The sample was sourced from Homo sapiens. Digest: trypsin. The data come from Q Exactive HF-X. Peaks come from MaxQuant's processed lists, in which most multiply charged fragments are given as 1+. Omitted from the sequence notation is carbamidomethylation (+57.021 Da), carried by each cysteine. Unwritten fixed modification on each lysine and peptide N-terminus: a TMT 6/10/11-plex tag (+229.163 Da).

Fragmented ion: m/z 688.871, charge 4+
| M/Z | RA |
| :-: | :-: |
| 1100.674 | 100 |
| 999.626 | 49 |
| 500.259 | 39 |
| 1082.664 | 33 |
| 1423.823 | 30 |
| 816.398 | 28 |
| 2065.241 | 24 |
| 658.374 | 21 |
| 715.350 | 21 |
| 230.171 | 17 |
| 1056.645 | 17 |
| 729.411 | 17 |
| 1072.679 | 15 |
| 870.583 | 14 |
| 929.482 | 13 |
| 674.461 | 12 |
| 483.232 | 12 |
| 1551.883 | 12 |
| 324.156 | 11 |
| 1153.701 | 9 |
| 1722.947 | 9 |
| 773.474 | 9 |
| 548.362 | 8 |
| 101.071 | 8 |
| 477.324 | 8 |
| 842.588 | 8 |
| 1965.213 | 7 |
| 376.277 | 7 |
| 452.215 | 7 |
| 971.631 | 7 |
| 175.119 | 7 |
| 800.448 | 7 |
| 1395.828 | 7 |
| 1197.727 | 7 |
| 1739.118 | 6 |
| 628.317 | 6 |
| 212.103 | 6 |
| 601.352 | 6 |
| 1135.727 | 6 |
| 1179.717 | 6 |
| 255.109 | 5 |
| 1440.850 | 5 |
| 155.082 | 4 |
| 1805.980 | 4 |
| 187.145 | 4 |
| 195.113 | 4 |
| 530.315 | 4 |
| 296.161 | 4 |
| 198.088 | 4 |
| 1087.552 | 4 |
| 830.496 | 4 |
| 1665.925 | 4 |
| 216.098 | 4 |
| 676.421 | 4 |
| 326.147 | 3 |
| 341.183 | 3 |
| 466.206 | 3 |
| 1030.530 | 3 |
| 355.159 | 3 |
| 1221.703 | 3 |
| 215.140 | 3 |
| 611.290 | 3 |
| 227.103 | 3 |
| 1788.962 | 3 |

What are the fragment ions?
175.119,y1 +R
500.259,y4 +PNN
628.317,y5 +Q
715.350,y6 +S
816.398,y7 +T
929.482,y8 +L
1030.530,y9 +T
1087.552,y10 +G
674.461,b2 +SK
870.583,b4 +PV
999.626,b5 +E
1100.674,b6 +T
1197.727,b7 +P
1423.823,b9 +PE
1551.883,b10 +Q
1665.925,b11 +N
1722.947,b12 +G
483.232,y4-NH3
611.290,y5-NH3
1082.664,b6-H2O
1179.717,b7-H2O
1805.980,b13-H2O
842.588,a4
971.631,a5
1072.679,a6
1395.828,a9
187.145,internal-TL-CO
195.113,internal-PP
198.088,internal-SQ-H2O
212.103,internal-PN
215.140,internal-TL
216.098,internal-SQ
227.103,internal-PE
296.161,internal-TPP
324.156,internal-PPE
326.147,internal-PNN
355.159,internal-PEQ
452.215,internal-PPEQ
101.071,immonium Q
230.171,cleaved tag

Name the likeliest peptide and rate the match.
{"SKPVETPPEQNGTLTSQPNNR": "confident, 99%"}

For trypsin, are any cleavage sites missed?
Missed cleavages: none.

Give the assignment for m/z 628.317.
What appears at m/z 628.317 is y5, namely the last 5 residues (QPNNR), charge 1+.